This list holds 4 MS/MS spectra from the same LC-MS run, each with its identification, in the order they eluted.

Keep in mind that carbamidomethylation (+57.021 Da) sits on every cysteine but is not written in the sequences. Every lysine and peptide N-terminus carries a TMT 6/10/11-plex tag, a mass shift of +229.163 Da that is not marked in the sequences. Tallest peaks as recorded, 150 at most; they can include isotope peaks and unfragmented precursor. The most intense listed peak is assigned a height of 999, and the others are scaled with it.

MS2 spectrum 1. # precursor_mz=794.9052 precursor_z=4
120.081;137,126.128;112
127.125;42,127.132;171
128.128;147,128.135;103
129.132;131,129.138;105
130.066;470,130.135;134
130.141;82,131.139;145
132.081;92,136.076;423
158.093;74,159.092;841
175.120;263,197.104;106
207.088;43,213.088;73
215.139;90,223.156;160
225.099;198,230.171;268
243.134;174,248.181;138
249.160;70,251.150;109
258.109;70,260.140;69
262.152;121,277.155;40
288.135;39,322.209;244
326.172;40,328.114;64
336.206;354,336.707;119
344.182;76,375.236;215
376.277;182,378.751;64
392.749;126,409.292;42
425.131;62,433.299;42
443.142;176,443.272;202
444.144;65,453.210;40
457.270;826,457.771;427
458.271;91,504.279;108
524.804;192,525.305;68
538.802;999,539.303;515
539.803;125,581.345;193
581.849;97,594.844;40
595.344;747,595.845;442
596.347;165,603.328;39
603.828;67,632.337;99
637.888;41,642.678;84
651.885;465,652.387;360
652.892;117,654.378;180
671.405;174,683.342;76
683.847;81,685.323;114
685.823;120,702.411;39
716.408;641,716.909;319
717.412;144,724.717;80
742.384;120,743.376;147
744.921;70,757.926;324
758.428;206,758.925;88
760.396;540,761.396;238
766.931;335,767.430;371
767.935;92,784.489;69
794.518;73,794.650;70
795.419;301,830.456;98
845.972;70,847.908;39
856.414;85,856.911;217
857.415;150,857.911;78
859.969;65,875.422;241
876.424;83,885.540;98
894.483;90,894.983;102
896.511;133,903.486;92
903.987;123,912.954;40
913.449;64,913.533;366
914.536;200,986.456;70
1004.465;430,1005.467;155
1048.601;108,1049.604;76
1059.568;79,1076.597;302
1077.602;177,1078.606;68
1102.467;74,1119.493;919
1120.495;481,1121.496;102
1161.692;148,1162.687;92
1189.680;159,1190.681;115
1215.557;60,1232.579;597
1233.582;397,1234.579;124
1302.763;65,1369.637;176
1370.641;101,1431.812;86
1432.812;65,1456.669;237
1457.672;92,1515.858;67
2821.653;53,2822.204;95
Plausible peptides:
1. RGVELEYILETWSHLDEDQQELSR selected as M+2 (99%)
Elemental formula: C136[13C]4H217N36[15N]O47 | Theoretical neutral mass: 3173.5832 Da | Intensity explained: 82%
Fragment assignments: 126.13 (reporter ion), 127.13 (reporter ion), 127.13 (reporter ion), 128.13 (reporter ion), 128.14 (reporter ion), 129.13 (reporter ion), 129.14 (reporter ion), 130.14 (reporter ion), 130.14 (reporter ion), 131.14 (reporter ion), 136.08 (imm Y), 158.09 (y1-NH3), 159.09 (imm W), 175.12 (y1), 197.10 (int(SH-CO)), 207.09 (int(SH-H2O)), 215.14 (int(EL-CO)), 223.16 (int(HL-CO)), 225.10 (int(SH)), 230.17 (cleaved tag), 243.13 (int(EL)), 249.16 (int(YI-CO)), 251.15 (int(HL)), 258.11 (int(QE)), 260.14 (int(TW-CO)), 262.15 (y2), 277.16 (int(YI)), 288.14 (int(TW)), 326.17 (int(LET-H2O)), 336.21 (b4(2+)), 336.71 (b4(2+) iso1), 344.18 (int(LET)), 375.24 (y3), 392.75 (b5(2+)), 453.21 (int(SHLD)), 457.27 (b6(2+)), 457.77 (b6(2+) iso1), 458.27 (b6(2+) iso2), 504.28 (y4), 538.80 (b7(2+)), 539.30 (b7(2+) iso1), 539.80 (b7(2+) iso2), 595.34 (b8(2+)), 595.85 (b8(2+) iso1), 596.35 (b8(2+) iso2), 632.34 (y5), 651.89 (b9(2+)), 652.39 (b9(2+) iso1), 652.89 (b9(2+) iso2), 654.38 (b4-NH3), 671.41 (b4), 685.32 (y11(2+)), 685.82 (y11(2+) iso1), 716.41 (b10(2+)), 716.91 (b10(2+) iso1), 717.41 (b10(2+) iso2), 742.38 (y6-H2O), 743.38 (y6-NH3), 757.93 (b11-H2O(2+)), 758.43 (b11-H2O(2+) iso1), 758.93 (b11-H2O(2+) iso2), 760.40 (y6), 761.40 (y6 iso1), 766.93 (b11(2+)), 767.43 (b11(2+) iso1), 767.94 (b11(2+) iso2), 784.49 (b5), 859.97 (b12(2+)), 875.42 (y7), 876.42 (y7 iso1), 885.54 (a6), 894.48 (b13-H2O(2+)), 894.98 (b13-H2O(2+) iso1), 896.51 (b6-NH3), 903.49 (b13(2+)), 903.99 (b13(2+) iso1), 913.53 (b6), 914.54 (b6 iso1), 986.46 (y8-H2O), 1004.47 (y8), 1005.47 (y8 iso1), 1048.60 (a7), 1049.60 (a7 iso1), 1059.57 (b7-NH3), 1076.60 (b7), 1077.60 (b7 iso1), 1078.61 (b7 iso2), 1102.47 (y9-NH3), 1119.49 (y9), 1120.50 (y9 iso1), 1121.50 (y9 iso2), 1161.69 (a8), 1162.69 (a8 iso1), 1189.68 (b8), 1190.68 (b8 iso1), 1215.56 (y10-NH3), 1232.58 (y10), 1233.58 (y10 iso1), 1234.58 (y10 iso2), 1302.76 (b9), 1369.64 (y11), 1370.64 (y11 iso1), 1431.81 (b10), 1432.81 (b10 iso1), 1456.67 (y12), 1457.67 (y12 iso1)

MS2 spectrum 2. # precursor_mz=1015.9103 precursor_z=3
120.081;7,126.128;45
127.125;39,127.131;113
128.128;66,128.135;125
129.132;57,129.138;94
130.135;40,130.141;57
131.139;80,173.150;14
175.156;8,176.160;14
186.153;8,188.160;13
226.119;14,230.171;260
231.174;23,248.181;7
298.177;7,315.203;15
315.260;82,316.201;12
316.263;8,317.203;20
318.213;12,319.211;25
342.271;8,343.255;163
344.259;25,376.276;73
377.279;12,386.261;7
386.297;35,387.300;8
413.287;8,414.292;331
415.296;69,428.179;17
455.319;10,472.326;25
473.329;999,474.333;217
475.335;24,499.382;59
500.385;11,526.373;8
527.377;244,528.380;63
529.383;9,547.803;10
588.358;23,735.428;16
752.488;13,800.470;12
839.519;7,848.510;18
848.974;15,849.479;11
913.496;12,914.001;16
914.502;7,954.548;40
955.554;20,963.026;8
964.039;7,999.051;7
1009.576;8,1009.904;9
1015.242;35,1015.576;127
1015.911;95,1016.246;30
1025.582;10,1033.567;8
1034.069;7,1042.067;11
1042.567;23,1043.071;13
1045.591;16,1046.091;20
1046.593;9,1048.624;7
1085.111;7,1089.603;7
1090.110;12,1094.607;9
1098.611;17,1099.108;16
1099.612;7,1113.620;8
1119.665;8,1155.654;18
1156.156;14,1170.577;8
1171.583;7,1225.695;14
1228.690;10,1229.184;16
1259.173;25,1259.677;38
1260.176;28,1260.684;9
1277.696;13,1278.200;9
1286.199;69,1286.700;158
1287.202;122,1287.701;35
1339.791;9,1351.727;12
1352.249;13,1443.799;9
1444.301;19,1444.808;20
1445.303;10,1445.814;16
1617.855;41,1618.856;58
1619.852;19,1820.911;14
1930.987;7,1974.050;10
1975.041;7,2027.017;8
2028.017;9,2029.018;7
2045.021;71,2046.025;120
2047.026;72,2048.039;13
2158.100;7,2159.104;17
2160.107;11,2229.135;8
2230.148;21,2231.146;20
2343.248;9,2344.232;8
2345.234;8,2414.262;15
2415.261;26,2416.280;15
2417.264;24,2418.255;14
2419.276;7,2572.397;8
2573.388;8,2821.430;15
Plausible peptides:
1. LALPQSDASLLSRDEVASLLFDPK selected as M+2 (99%)
Elemental formula: C131[13C]8H229N31[15N]2O42 | Theoretical neutral mass: 3042.7007 Da | Intensity explained: 81%
Fragment assignments: 120.08 (imm F), 126.13 (reporter ion), 127.13 (reporter ion), 127.13 (reporter ion), 128.13 (reporter ion), 128.14 (reporter ion), 129.13 (reporter ion), 129.14 (reporter ion), 130.14 (reporter ion), 130.14 (reporter ion), 131.14 (reporter ion), 226.12 (int(PQ)), 230.17 (cleaved tag), 231.17 (cleaved tag iso1), 315.26 (a1), 316.26 (a1 iso1), 343.26 (b1), 344.26 (b1 iso1), 376.28 (y1), 377.28 (y1 iso1), 386.30 (a2), 387.30 (a2 iso1), 414.29 (b2), 415.30 (b2 iso1), 428.18 (int(PQSD)), 455.32 (y2-H2O), 473.33 (y2), 474.33 (y2 iso1), 475.34 (y2 iso2), 499.38 (a3), 500.39 (a3 iso1), 527.38 (b3), 528.38 (b3 iso1), 529.38 (b3 iso2), 588.36 (y3), 735.43 (y4), 752.49 (b5), 839.52 (b6), 848.51 (y5), 848.97 (b14(2+)), 849.48 (b14(2+) iso1), 913.50 (b15(2+)), 914.00 (b15(2+) iso1), 914.50 (b15(2+) iso2), 954.55 (b7), 955.55 (b7 iso1), 963.03 (b16(2+)), 1009.58 (p-NH3(3+)), 1009.90 (p-NH3(3+) iso1), 1015.24 (p(3+)), 1015.58 (p(3+) iso1), 1015.91 (p(3+) iso2), 1016.25 (p(3+) iso3), 1025.58 (b8), 1042.07 (b18(2+)), 1042.57 (b18(2+) iso1), 1043.07 (b18(2+) iso2), 1045.59 (y17(2+)), 1046.09 (y17(2+) iso1), 1046.59 (y17(2+) iso2), 1048.62 (y7), 1089.60 (b19-H2O(2+)), 1090.11 (b19-H2O(2+) iso1), 1094.61 (b9-H2O), 1098.61 (b19(2+)), 1099.11 (b19(2+) iso1), 1099.61 (b19(2+) iso2), 1119.67 (y8), 1225.70 (b10), 1228.69 (b21(2+)), 1229.18 (b21(2+) iso1), 1259.17 (y21(2+)), 1259.68 (y21(2+) iso1), 1260.18 (y21(2+) iso2), 1260.68 (y21(2+) iso3), 1277.70 (b22-NH3(2+)), 1278.20 (b22-NH3(2+) iso1), 1286.20 (b22(2+)), 1286.70 (b22(2+) iso1), 1287.20 (b22(2+) iso2), 1287.70 (b22(2+) iso3)

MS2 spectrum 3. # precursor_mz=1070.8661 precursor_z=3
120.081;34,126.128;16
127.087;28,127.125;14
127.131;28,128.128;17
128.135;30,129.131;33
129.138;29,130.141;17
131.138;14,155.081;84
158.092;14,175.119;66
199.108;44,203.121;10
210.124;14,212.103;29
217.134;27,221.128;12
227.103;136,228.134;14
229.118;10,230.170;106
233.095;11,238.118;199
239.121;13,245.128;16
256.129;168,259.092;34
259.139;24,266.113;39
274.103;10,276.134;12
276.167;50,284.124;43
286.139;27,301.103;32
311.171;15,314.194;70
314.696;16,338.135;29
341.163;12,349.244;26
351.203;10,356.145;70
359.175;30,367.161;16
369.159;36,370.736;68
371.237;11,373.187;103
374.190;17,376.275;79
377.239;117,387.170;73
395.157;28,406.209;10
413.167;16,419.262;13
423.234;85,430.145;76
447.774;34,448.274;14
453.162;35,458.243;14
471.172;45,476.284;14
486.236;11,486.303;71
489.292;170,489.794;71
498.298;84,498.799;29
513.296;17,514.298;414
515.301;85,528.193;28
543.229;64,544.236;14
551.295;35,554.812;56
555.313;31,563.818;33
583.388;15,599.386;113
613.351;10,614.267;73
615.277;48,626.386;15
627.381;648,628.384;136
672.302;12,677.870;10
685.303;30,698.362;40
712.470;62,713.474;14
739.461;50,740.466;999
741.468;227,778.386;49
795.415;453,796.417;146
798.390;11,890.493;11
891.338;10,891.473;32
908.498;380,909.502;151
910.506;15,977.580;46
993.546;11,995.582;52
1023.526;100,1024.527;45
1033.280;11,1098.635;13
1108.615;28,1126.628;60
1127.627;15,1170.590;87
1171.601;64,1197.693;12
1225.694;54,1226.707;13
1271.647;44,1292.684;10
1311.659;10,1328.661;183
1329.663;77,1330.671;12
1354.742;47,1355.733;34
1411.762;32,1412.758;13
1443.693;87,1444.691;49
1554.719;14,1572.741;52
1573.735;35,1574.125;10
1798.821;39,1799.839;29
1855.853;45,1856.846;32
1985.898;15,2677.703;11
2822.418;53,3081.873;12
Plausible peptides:
1. FHLLPGTMVEGPEEDGTFDLPFQFTR selected as M+1 (99%)
Elemental formula: C145[13C]4H218N33[15N]O43S | Theoretical neutral mass: 3208.5742 Da | Intensity explained: 89%
Fragment assignments: 120.08 (imm F), 126.13 (reporter ion), 127.09 (int(PG-CO)), 127.13 (reporter ion), 127.13 (reporter ion), 128.13 (reporter ion), 128.14 (reporter ion), 129.13 (reporter ion), 129.14 (reporter ion), 130.14 (reporter ion), 131.14 (reporter ion), 155.08 (int(PG)), 158.09 (y1-NH3), 175.12 (y1), 199.11 (int(PE-CO)), 217.13 (int(PF-CO)), 227.10 (int(PE)), 229.12 (int(VE)), 230.17 (cleaved tag), 233.10 (int(TM)), 238.12 (int(PGT-H2O)), 239.12 (int(PGT-H2O) iso1), 245.13 (int(PF)), 256.13 (int(PGT)), 259.09 (int(EE)), 259.14 (y2-NH3), 266.11 (int(EGP-H2O)), 274.10 (int(DGT)), 276.13 (int(FQ)), 276.17 (y2), 284.12 (int(EGP)), 286.14 (int(VEG)), 314.19 (b3(2+)), 314.70 (b3(2+) iso1), 338.14 (int(PEE-H2O)), 349.24 (a1), 356.15 (int(PEE)), 370.74 (b4(2+)), 371.24 (b4(2+) iso1), 373.19 (int(PFQ)), 374.19 (int(PFQ) iso1), 377.24 (b1), 387.17 (int(PGTM)), 406.21 (y3-NH3), 413.17 (int(EGPE)), 419.26 (b5(2+)), 423.23 (y3), 447.77 (b6(2+)), 448.27 (b6(2+) iso1), 471.17 (int(PEED)), 486.24 (int(PGTMV)), 486.30 (a2), 489.29 (b7-H2O(2+)), 489.79 (b7-H2O(2+) iso1), 498.30 (b7(2+)), 498.80 (b7(2+) iso1), 514.30 (b2), 515.30 (b2 iso1), 528.19 (int(PEEDG)), 551.30 (y4), 554.81 (b8-H2O(2+)), 555.31 (b8-H2O(2+) iso1), 563.82 (b8(2+)), 599.39 (a3), 613.35 (b9(2+)), 615.28 (int(PGTMVE)), 627.38 (b3), 628.38 (b3 iso1), 677.87 (b10(2+)), 698.36 (y5), 712.47 (a4), 713.47 (a4 iso1), 740.47 (b4), 741.47 (b4 iso1), 778.39 (y6-NH3), 795.42 (y6), 796.42 (y6 iso1), 890.49 (y7-H2O), 891.47 (y7-NH3), 908.50 (y7), 909.50 (y7 iso1), 910.51 (y7 iso2), 977.58 (b7-H2O), 995.58 (b7), 1023.53 (y8), 1024.53 (y8 iso1), 1098.64 (a8), 1108.62 (b8-H2O), 1126.63 (b8), 1127.63 (b8 iso1), 1170.59 (y9), 1171.60 (y9 iso1), 1225.69 (b9), 1226.71 (b9 iso1), 1271.65 (y10), 1328.66 (y11), 1329.66 (y11 iso1), 1330.67 (y11 iso2), 1354.74 (b10), 1411.76 (b11), 1412.76 (b11 iso1), 1443.69 (y12), 1444.69 (y12 iso1), 1554.72 (y13-H2O), 1572.74 (y13), 1573.74 (y13 iso1), 1798.82 (y15), 1799.84 (y15 iso1), 1855.85 (y16), 1856.85 (y16 iso1)

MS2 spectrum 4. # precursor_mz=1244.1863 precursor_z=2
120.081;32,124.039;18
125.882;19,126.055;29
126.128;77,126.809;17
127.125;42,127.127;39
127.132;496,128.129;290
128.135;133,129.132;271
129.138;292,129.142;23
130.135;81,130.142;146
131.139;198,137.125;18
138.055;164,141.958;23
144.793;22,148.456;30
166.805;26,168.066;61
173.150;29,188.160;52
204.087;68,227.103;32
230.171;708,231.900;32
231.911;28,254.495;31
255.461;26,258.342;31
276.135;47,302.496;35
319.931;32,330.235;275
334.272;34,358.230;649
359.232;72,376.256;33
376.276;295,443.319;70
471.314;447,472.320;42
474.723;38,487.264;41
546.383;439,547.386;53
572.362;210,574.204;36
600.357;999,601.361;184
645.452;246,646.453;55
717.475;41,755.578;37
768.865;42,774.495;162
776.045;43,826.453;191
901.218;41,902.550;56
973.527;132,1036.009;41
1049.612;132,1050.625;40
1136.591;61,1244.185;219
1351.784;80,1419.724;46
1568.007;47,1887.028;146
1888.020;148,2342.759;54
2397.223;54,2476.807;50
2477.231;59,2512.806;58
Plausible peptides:
1. QLEPEFYTSLFQEVGLK selected as M+1 (99%)
Elemental formula: C111[13C]8H182N22[15N]2O33 | Theoretical neutral mass: 2485.3510 Da | Intensity explained: 81%
Fragment assignments: 120.08 (imm F), 126.13 (reporter ion), 127.13 (reporter ion), 127.13 (reporter ion), 127.13 (reporter ion), 128.13 (reporter ion), 128.14 (reporter ion), 129.13 (reporter ion), 129.14 (reporter ion), 129.14 (reporter ion), 130.14 (reporter ion), 130.14 (reporter ion), 131.14 (reporter ion), 227.10 (int(EP)), 230.17 (cleaved tag), 276.14 (int(FQ)), 330.24 (a1), 358.23 (b1), 359.23 (b1 iso1), 376.28 (y1), 443.32 (a2), 471.31 (b2), 472.32 (b2 iso1), 546.38 (y3), 547.39 (y3 iso1), 572.36 (a3), 600.36 (b3), 601.36 (b3 iso1), 645.45 (y4), 646.45 (y4 iso1), 774.50 (y5), 826.45 (b5), 902.55 (y6), 973.53 (b6), 1049.61 (y7), 1050.63 (y7 iso1), 1136.59 (b7), 1887.03 (y14), 1888.02 (y14 iso1)

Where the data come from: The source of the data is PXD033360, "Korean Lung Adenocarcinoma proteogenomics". The sample under study is from Homo sapiens. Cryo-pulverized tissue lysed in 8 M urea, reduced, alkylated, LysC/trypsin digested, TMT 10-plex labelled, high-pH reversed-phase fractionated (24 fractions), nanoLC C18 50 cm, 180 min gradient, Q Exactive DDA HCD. Sample conditions: material: lung tissue; clinical group: never-smoker lung adenocarcinoma without EGFR or ALK alteration; extract: tryptic peptides, high-pH reversed-phase fraction, global proteome; fraction: 8. Proteins were digested with trypsin. MS/MS on Q Exactive, fragmentation by HCD.